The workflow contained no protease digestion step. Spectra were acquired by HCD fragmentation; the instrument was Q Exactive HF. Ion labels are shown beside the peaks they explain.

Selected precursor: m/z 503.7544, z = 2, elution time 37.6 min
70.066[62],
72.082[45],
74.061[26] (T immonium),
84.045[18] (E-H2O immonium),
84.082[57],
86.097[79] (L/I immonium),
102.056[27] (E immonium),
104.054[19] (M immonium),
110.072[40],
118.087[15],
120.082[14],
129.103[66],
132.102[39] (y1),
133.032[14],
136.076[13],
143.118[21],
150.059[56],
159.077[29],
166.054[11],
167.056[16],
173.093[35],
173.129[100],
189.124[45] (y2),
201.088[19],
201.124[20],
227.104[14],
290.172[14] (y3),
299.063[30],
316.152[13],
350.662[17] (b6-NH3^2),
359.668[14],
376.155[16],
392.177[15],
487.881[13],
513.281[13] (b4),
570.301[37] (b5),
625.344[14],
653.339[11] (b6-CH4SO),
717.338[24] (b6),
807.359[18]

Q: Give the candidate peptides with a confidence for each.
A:
1. REINGM[Oxidation]TGL: secure